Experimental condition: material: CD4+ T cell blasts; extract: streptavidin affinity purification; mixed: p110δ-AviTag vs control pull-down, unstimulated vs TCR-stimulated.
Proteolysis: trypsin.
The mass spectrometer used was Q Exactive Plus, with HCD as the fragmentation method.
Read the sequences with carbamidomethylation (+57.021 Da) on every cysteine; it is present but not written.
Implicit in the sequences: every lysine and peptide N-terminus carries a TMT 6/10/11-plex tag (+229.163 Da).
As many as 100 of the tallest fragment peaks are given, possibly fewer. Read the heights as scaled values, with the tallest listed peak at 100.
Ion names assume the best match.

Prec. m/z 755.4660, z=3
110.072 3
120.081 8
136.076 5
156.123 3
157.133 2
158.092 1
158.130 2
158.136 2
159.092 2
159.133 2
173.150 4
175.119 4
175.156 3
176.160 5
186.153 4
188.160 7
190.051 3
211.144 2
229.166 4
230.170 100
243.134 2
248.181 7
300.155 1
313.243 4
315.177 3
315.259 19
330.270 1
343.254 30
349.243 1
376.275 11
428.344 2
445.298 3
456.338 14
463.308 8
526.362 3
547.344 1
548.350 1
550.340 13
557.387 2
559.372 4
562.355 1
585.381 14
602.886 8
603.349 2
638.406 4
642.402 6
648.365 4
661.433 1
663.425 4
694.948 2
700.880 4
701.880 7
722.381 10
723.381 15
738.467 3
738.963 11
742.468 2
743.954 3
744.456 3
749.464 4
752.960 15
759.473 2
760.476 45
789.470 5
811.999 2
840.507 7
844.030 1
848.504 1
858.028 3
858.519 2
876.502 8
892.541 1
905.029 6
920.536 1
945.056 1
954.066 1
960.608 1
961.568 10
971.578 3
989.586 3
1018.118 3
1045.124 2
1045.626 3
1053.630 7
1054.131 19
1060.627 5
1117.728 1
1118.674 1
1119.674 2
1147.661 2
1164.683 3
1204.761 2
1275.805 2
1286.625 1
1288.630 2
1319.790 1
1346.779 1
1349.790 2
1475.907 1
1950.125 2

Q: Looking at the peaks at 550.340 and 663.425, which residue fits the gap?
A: With a residue mass of 113.084, leucine or isoleucine (L/I) matches the gap of 113.085.

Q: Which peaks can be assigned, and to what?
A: 376.275 y1+; 463.308 y2+; 550.340 y3+; 663.425 y4+; 760.476 y5+; 1117.728 y6+; 559.372 y6++; 1204.761 y7+; 602.886 y7++; 1275.805 y8+; 638.406 y8++; 694.948 y9++; 1475.907 y10+; 738.467 y10++; 811.999 y11++; 840.507 y12++; 905.029 y13++; 961.568 y14++; 343.254 b1+; 456.338 b2+; 585.381 b3+; 642.402 b4+; 789.470 b5+; 876.502 b6+; 989.586 b7+; 1060.627 b8+; 1147.661 b9+; 752.960 b10++; 858.028 b12++; 945.056 b14++; 445.298 y2-H2O+; 742.468 y5-H2O+; 971.578 b7-H2O+; 743.954 b10-H2O++; 892.541 b13-H2O++; 315.259 a1+; 428.344 a2+; 557.387 a3+; 848.504 a6+; 749.464 precursor-H2O+++; 211.144 PL internal; 243.134 LE internal; 300.155 LEG internal; 120.081 Imm-F; 230.170 whole tag; 744.456 b10-H2O++ isotope

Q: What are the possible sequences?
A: {"ILEGFSLASKPLSSK": "very high, 99%"}

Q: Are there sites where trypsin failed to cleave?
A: No missed sites.

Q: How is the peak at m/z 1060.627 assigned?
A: That peak, m/z 1060.627, is b8+: the first 8 residues (ILEGFSLA), charge 1+.